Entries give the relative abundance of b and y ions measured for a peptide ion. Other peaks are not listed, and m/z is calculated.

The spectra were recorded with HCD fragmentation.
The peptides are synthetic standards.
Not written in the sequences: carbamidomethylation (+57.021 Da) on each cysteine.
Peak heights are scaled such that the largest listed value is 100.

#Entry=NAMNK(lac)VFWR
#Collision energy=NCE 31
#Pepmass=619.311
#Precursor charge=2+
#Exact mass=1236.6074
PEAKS
- 175.1190 (100) = y1
- 186.0873 (96) = b2
- 317.1278 (33) = b3
- 361.1983 (30) = y2
- 431.1707 (7) = b4
- 461.2507 (9) = y6(2+)
- 508.2667 (38) = y3
- 526.7709 (3) = y7(2+)
- 607.3351 (44) = y4
- 631.2868 (6) = b5
- 807.4512 (14) = y5
- 921.4941 (43) = y6
- 1052.5345 (13) = y7
- 1063.5029 (5) = b8
- 1123.5717 (3) = y8

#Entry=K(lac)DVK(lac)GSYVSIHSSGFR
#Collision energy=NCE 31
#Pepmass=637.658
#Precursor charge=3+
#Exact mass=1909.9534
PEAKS
- 175.1190 (44) = y1
- 316.1503 (100) = b2
- 322.1874 (10) = y2
- 345.6695 (31) = y6(2+)
- 380.1978 (4) = b6(2+)
- 402.2116 (7) = y7(2+)
- 415.2187 (92) = b3
- 445.7276 (14) = y8(2+)
- 466.2408 (18) = y4
- 511.2637 (4) = b8(2+)
- 553.2729 (75) = y5
- 554.7797 (5) = b9(2+)
- 576.7935 (16) = y10(2+)
- 615.3348 (12) = b4
- 620.3094 (76) = y11(2+)
- 648.8202 (47) = y12(2+)
- 672.3563 (3) = b5
- 690.3318 (76) = y6
- 723.3672 (3) = b12(2+)
- 748.8782 (45) = y13(2+)
- 759.3883 (88) = b6
- 795.3939 (2) = b14(2+)
- 798.4125 (19) = y14(2+)
- 803.4158 (27) = y7
- 855.9259 (10) = y15(2+)
- 868.9282 (1) = b15(2+)
- 890.4479 (84) = y8
- 922.4517 (4) = b7
- 989.5163 (15) = y9
- 1021.5201 (3) = b8
- 1108.5521 (1) = b9
- 1152.5796 (13) = y10
- 1239.6117 (6) = y11
- 1296.6332 (14) = y12
- 1496.7493 (1) = y13

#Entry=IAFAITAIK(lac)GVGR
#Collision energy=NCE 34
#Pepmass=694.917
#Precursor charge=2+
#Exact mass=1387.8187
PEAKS
- 175.1190 (8) = y1
- 185.1284 (21) = b2
- 232.1404 (10) = y2
- 331.2088 (2) = y3
- 332.1969 (28) = b3
- 388.2303 (25) = y4
- 403.2340 (21) = b4
- 437.2613 (1) = y8(2+)
- 516.3181 (1) = b5
- 588.3464 (18) = y5
- 617.3657 (2) = b6
- 688.4028 (2) = b7
- 701.4304 (27) = y6
- 772.4676 (36) = y7
- 873.5153 (100) = y8
- 986.5993 (45) = y9
- 1057.6365 (32) = y10
- 1058.6245 (15) = b10
- 1204.7048 (19) = y11
- 1275.7419 (7) = y12